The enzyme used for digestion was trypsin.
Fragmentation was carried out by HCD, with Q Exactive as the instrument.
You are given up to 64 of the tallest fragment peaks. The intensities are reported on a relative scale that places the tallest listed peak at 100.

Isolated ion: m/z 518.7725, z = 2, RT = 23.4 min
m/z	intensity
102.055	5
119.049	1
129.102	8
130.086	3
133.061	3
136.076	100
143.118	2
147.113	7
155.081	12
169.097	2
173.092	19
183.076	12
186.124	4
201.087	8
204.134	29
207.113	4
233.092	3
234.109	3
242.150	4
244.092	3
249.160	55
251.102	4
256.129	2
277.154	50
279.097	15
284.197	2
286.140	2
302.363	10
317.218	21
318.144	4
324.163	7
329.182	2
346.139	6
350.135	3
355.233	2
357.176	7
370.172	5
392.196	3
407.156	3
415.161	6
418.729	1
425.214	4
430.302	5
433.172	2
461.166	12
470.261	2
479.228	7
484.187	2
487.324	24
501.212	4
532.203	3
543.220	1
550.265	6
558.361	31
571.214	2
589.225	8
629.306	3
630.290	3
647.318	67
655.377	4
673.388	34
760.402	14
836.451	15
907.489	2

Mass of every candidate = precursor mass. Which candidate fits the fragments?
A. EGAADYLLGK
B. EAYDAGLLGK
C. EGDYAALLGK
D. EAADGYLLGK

The answer is B.

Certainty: 90%
Annotation: 147.113: y1 | 204.134: y2 | 317.218: y3 | 430.302: y4 | 487.324: y5 | 558.361: y6 | 673.388: y7 | 836.451: y8 | 418.729: y8++ | 907.489: y9 | 201.087: b2 | 129.102: y1-H2O | 130.086: y1-NH3 | 186.124: y2-H2O | 655.377: y7-H2O | 183.076: b2-H2O | 346.139: b3-H2O | 461.166: b4-H2O | 532.203: b5-H2O | 589.225: b6-H2O | 102.055: a1 | 173.092: a2 | 242.150: internal AGL | 244.092: internal DAG | 251.102: internal YD-CO | 279.097: internal YD | 284.197: internal GLL | 350.135: internal AYD | 355.233: internal AGLL | 357.176: internal DAGL | 407.156: internal YDAG | 136.076: imm. Y